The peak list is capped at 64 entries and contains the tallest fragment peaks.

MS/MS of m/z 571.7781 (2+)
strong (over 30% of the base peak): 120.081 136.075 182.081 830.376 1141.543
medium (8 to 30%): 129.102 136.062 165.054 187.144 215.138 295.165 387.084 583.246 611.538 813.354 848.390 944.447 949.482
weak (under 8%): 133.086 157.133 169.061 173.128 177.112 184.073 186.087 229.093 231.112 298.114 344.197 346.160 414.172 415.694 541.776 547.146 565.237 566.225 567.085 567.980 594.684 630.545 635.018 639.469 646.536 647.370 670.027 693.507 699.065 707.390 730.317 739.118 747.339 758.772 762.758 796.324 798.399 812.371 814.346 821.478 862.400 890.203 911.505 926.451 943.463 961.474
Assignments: 120.081 [imm. F]; 136.075 [imm. Y]; 169.061 [b(2)-NH3]; 182.081 [y(1)]; 186.087 [b(2)]; 295.165 [y(2)]; 414.172 [b(4)]; 583.246 [b(6)-NH3]; 730.317 [b(7)-NH3]; 747.339 [b(7)]; 830.376 [b(8)-H2O]; 848.390 [b(8)]; 943.463 [b(9)-H2O]; 944.447 [b(9)-NH3]; 961.474 [b(9)]
Suggested sequence: GQNNSVFTLY, 0.99
Modifications: none | Formula: C51H75N13O17 | Calculated monoisotopic mass: 1141.5404 Da | Backbone bonds with an ion: 5 of 9 | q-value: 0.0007 | Observed mass: 1141.542 Da | Stretches of unproven order: G1-Q2, S5-F7

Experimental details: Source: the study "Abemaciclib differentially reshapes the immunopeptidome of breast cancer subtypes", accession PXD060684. The analysed material came from Homo sapiens. Recorded for this sample: strain: CAMA-1; material: cell line; health: breast adenocarcinoma (HR+); treatment: abemaciclib. The peptides under study were measured in the absence of a protease digestion step. Measured on LTQ FT.